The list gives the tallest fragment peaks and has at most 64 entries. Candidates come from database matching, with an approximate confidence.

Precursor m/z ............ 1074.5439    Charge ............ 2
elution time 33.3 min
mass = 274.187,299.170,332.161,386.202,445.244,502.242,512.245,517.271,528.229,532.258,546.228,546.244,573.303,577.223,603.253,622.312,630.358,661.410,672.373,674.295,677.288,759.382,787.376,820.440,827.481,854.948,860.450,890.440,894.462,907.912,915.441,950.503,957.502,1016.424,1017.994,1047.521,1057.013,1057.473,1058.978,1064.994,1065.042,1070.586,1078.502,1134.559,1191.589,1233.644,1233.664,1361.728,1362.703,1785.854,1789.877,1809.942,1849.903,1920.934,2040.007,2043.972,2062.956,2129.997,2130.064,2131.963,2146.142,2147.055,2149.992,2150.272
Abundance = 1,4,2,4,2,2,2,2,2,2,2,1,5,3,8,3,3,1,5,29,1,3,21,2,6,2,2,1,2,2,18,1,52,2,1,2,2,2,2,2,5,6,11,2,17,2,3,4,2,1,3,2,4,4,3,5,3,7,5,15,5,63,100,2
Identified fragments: y2 = 274.187, y4 = 517.271, y5 = 630.358, y7 = 860.450, y8 = 957.502, y9 = 1070.586, y10 = 1233.644, y11 = 1361.728, y16 = 1849.903, y17 = 1920.934, b3 = 299.170, b4 = 386.202, b5 = 546.228, b6 = 603.253, b7 = 674.295, b8 = 787.376, b9 = 915.441, b10 = 1078.502, b11 = 1191.589, b5-H2O = 528.229, a8 = 759.382
ID: [+57.0215]-VAASC[+57.0215]GAIQYIPTELDQVR
Certainty: 75%

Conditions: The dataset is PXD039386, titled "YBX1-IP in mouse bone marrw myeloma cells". The sample under study is from Mus musculus. Recorded for this sample: material: bone marrow myeloma cells; treatment: immunoprecipitation with anti-YBX1 antibody; extract: YBX1 immunoprecipitate, in-gel trypsin digest. For digestion, trypsin was used. MS2 spectra: CID, acquired on Q Exactive HF.